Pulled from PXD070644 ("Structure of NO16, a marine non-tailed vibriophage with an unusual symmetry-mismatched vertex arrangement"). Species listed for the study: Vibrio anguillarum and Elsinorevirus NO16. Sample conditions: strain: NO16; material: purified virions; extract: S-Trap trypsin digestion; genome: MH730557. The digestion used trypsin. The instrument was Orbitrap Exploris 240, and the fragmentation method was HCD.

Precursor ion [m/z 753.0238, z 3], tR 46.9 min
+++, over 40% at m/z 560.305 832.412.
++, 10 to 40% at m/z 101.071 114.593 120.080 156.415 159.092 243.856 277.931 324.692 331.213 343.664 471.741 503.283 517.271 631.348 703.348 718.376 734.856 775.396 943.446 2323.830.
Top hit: MFGAM[+15.9949]TSLTGGGGLQGGSAGPSTAK - 55% / M[+15.9949]FGAMTSLTGGGGLQGGSAGPSTAK - 35%
Localization is not certain.
Source protein: Uncharacterized protein (EAY07_15845, A0AAW4AYI9)
Position in protein: 1-25
Organism: Vibrio anguillarum
Precursor neutral mass: 2256.050 Da
Fragment matches (best match): y10 832.412 | y6 560.305 | imm(Q) 101.071 | y11-NH3 943.446 | y9 775.396 | imm(F) 120.080 | y5 503.283 | y11-H2O 2+ 471.741 | y7 631.348 | y8 718.376